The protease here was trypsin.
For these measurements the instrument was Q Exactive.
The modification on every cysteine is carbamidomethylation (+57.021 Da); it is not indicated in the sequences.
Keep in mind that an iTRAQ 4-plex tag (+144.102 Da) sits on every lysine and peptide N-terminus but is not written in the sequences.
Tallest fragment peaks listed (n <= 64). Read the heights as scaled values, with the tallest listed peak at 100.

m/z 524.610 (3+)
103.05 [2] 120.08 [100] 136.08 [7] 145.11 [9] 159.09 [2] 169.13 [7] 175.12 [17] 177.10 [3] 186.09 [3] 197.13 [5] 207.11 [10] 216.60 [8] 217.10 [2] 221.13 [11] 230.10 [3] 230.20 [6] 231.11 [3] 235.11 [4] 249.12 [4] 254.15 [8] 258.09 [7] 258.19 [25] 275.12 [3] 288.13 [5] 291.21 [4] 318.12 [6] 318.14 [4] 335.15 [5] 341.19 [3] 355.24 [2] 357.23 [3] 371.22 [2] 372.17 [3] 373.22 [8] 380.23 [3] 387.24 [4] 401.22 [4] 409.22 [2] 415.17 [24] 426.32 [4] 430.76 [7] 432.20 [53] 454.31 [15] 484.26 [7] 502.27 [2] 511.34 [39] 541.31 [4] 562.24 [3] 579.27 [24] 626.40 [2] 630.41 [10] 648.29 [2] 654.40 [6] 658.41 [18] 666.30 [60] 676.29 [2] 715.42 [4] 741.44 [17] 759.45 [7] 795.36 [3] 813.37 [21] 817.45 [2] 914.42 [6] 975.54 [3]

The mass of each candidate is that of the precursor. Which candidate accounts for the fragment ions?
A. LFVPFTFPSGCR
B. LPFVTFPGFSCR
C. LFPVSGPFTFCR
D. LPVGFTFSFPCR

D: LPVGFTFSFPCR.

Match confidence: secure, 99%
Fragment matches: {"175.12": "y1", "335.15": "y2", "432.20": "y3", "216.60": "y3^2", "579.27": "y4", "666.30": "y5", "813.37": "y6", "914.42": "y7", "258.19": "b1", "355.24": "b2", "454.31": "b3", "511.34": "b4", "658.41": "b5", "759.45": "b6", "318.12": "y2-17", "415.17": "y3-17", "562.24": "y4-17", "648.29": "y5-18", "795.36": "y6-18", "741.44": "b6-18", "975.54": "b8-18", "230.20": "a1", "426.32": "a3", "630.41": "a5", "169.13": "int PV-28", "197.13": "int PV", "207.11": "int FS-28", "217.10": "int FS-18", "221.13": "int FT-28", "230.10": "int PC-28", "231.11": "int FT-18", "235.11": "int FS", "249.12": "int FT", "254.15": "int PVG", "258.09": "int PC", "401.22": "int PVGF", "502.27": "int PVGFT", "120.08": "Imm-F", "145.11": "tag ion"}